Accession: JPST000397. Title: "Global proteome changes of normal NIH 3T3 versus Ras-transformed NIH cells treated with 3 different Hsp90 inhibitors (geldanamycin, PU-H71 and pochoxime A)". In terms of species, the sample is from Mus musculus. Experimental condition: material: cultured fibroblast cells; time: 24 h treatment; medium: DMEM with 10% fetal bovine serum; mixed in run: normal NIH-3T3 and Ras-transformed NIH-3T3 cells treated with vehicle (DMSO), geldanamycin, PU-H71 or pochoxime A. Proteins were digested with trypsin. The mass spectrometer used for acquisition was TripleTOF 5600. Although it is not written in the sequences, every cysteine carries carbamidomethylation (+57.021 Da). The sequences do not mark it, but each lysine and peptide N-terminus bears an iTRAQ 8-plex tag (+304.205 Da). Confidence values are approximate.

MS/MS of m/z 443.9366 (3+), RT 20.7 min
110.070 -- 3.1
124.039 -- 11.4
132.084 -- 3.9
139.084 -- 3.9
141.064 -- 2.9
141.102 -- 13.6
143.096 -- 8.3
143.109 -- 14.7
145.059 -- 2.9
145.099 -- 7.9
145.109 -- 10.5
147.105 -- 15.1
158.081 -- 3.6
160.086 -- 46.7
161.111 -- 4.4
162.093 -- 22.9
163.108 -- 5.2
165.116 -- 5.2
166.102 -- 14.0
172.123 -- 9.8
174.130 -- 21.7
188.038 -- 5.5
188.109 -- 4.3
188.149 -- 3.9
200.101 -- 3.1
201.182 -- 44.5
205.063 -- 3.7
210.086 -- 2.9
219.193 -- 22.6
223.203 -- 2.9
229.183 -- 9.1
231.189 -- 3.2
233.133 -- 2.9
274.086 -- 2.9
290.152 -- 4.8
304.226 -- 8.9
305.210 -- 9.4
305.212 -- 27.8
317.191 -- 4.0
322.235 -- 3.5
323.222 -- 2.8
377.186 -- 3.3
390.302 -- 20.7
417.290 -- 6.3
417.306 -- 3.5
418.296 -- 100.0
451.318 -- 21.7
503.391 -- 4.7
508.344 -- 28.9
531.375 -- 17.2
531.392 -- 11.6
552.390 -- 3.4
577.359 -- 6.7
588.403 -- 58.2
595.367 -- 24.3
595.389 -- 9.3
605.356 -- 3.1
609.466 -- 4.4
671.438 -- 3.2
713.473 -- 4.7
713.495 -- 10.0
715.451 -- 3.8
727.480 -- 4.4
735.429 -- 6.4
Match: LLGM(ox)SGK
Estimated probability: 0.99
Other candidates: none close
PTMs: oxidation on M4; Chemical formula: C44[13C]14H104N14[15N]2O16S; Theoretical neutral mass: 1328.7947 Da; Intensity explained: 42%; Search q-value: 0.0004; Protein match: Nucleophosmin (Npm1, Q61937); Taxon: Mus musculus; Precursor neutral mass: 1328.788 Da
Assignments:
y1: 451.32
y2: 508.34
y3: 595.37
b1: 418.30
b2: 531.38
b3: 588.40
b4: 735.43
y3-H2O: 577.36
b4-CH4SO: 671.44
a1: 390.30
a2: 503.39
intact tag: 305.21